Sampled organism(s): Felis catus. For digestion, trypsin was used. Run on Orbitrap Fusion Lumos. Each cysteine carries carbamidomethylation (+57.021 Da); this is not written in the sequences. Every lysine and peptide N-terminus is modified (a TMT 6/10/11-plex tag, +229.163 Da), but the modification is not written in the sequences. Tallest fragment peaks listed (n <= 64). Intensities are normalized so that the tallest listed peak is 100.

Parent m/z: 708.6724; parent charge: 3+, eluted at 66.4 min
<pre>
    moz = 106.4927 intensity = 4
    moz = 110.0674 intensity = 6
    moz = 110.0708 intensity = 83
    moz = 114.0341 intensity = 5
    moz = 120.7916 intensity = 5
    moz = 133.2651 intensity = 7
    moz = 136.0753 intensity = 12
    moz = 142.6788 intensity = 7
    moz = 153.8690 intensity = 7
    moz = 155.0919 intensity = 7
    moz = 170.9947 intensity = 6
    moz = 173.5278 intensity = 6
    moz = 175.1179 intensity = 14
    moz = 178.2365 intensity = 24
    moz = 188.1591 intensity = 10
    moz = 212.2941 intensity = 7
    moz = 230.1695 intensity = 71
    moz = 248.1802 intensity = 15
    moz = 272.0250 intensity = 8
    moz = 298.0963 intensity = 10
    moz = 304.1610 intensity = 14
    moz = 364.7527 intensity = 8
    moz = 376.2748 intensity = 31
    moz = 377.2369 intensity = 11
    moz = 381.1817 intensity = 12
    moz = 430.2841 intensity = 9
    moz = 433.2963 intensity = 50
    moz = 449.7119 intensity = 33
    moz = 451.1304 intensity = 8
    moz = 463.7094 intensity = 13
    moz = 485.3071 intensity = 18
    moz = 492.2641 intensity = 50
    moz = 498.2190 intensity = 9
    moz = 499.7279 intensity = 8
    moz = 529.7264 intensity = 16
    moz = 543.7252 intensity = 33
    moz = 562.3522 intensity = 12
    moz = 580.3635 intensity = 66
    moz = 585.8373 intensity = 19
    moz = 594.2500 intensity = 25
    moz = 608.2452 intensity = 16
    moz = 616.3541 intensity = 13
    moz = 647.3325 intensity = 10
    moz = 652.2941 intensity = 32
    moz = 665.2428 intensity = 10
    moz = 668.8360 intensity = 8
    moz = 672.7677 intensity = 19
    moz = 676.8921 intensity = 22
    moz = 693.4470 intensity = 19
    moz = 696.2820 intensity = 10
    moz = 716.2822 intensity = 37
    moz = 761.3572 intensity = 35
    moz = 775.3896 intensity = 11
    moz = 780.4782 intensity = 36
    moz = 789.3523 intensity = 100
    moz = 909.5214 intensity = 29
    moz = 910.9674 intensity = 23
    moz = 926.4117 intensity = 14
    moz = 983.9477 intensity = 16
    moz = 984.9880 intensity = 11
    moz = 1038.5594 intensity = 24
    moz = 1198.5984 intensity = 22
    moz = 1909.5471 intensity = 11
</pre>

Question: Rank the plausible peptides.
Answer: FDCHHCEESLFGK, probability 0.99

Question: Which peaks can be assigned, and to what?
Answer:
789.3523: b4
110.0708: Imm-H
230.1695: intact tag
580.3635: y3
492.2641: b2
433.2963: y2
716.2822: b9^2
780.4782: y5
761.3572: a4
543.7252: b6^2
652.2941: b3
376.2748: y1
909.5214: y6
1038.5594: y7
1198.5984: y8
672.7677: b8^2
693.4470: y4
608.2452: b7^2
926.4117: b5
463.7094: b5^2
562.3522: y3-18
377.2369: b1
298.0963: int CH

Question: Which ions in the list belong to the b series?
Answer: b1, b2, b3, b4, b5, b6, b7, b8 and b9.

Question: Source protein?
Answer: LIM zinc-binding domain-containing protein (FHL2, A0ABI7W450), residues 6 to 18.